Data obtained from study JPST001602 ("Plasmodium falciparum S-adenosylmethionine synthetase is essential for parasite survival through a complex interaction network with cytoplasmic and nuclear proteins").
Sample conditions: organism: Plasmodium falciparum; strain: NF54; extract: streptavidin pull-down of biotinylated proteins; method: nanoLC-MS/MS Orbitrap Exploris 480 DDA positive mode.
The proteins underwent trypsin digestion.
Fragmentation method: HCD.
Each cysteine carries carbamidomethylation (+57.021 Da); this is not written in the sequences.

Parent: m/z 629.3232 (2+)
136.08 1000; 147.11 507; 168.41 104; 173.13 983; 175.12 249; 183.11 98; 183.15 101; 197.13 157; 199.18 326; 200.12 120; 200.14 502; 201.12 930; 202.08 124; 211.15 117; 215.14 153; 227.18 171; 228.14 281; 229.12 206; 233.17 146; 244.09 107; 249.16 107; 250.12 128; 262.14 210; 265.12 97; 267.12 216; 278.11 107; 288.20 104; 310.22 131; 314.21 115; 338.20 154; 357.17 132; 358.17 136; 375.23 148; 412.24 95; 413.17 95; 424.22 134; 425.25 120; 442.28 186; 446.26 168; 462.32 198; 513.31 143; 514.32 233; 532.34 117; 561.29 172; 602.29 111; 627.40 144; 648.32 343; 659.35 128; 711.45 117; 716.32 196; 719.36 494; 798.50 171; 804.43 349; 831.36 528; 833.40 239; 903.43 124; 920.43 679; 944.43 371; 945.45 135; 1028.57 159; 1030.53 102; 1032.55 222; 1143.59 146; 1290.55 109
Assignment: SLLIDYENYK 99%
PTMs: none | Elemental formula: C58H88N12O19 | Calculated monoisotopic mass: 1256.6289 Da | Intensity explained: 33% | Bond coverage: 6 of 9 | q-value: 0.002 | Precursor neutral mass: 1256.632 Da
Ion assignments:
136.08: Imm-Y
147.11: y1
173.13: a2
183.11: b2-18
201.12: b2
314.21: b3
424.22: y3
716.32: y5
831.36: y6
944.43: y7